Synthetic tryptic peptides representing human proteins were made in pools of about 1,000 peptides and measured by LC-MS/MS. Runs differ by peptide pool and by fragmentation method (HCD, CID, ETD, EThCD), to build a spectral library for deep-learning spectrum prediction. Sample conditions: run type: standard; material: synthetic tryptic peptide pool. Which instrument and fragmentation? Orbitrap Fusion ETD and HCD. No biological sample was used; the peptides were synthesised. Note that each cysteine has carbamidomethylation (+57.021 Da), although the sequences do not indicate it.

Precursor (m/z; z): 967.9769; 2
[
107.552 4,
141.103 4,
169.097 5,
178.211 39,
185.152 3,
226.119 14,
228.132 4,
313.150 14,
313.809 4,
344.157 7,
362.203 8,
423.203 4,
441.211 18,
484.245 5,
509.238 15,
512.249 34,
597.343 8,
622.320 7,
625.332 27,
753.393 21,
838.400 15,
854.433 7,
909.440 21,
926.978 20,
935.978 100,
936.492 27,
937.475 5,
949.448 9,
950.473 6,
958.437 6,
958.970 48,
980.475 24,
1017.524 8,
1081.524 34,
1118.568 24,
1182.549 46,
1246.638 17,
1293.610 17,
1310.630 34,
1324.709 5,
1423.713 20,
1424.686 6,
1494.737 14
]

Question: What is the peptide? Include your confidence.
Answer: PAGSQALQTTAASELM(ox)SQK, 99%

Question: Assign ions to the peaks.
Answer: 935.978: parent-CH4SO 2+ | 958.970: parent-H2O 2+ | 512.249: b6 | 1081.524: y10 | 1310.630: y12 | 936.492: parent-CH4SO 2+ isotope | 625.332: b7 | 980.475: y9 | 1118.568: y11-CH4SO | 753.393: b8 | 909.440: y8 | 1423.713: y13 | 441.211: b5 | 1246.638: y12-CH4SO | 1293.610: y12-NH3 | 838.400: y7 | 509.238: y4 | 313.150: b4 | 1494.737: y14 | 226.119: b3 | 362.203: y3 | 1017.524: y10-CH4SO | 597.343: a7 | 622.320: y5 | 854.433: b9 | 344.157: int. AGSQ | 937.475: b10-H2O | 169.097: b2 | 423.203: b5-H2O | 141.103: a2

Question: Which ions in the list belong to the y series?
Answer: y3, y4, y5, y7, y8, y9, y10, y12, y13 and y14.

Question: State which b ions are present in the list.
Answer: b2, b3, b4, b5, b6, b7, b8 and b9.

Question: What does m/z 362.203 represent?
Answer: The identity of the m/z 362.203 peak is y3: the last 3 residues (SQK), charge 1+.

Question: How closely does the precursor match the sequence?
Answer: m/z (calc) = 967.9780; error = -1.2 ppm.